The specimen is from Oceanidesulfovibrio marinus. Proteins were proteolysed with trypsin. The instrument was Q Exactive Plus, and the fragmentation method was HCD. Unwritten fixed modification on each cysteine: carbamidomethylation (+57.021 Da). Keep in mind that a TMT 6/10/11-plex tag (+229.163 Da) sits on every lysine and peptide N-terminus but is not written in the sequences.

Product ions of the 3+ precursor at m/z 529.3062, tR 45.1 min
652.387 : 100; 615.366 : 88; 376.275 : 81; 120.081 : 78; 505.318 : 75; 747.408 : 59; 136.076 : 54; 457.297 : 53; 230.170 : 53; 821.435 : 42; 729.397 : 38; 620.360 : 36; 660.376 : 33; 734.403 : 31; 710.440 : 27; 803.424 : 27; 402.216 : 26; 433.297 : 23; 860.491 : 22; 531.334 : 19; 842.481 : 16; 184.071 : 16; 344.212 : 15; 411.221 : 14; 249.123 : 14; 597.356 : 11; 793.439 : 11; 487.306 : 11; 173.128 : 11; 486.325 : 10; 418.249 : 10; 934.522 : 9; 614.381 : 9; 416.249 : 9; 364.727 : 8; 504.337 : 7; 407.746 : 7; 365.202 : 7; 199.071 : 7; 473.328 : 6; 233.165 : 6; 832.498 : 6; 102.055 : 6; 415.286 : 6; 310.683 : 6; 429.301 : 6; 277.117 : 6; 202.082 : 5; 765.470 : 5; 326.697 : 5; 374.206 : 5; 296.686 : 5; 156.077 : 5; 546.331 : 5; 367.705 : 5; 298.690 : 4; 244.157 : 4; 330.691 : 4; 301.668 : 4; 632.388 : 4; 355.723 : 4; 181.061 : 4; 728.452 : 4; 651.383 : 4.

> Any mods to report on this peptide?
No reportable modification.

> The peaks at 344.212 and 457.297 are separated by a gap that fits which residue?
The spacing of 113.085 matches leucine or isoleucine (L/I), whose residue mass is 113.084.

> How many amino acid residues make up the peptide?
Its length is 9 residues.

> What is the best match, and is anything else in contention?
NLYNSLFEK [near certain]

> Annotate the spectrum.
* 376.275 = y1
* 505.318 = y2
* 652.387 = y3
* 326.697 = y3^2+
* 765.470 = y4
* 344.212 = b1
* 457.297 = b2
* 620.360 = b3
* 734.403 = b4
* 821.435 = b5
* 934.522 = b6
* 487.306 = y2-H2O
* 244.157 = y2-H2O^2+
* 803.424 = b5-H2O
* 429.301 = a2
* 793.439 = a5
* 184.071 = internal NS-H2O
* 202.082 = internal NS
* 249.123 = internal FE-CO
* 277.117 = internal FE
* 102.055 = immonium E
* 120.081 = immonium F
* 136.076 = immonium Y
* 230.170 = whole tag

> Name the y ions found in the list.
y1, y2, y3 and y4.

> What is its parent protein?
MBL fold metallo-hydrolase (E8L03_18580, A0ABX6NJG1), residues 161 to 169; number of other genes with the same peptide: 1.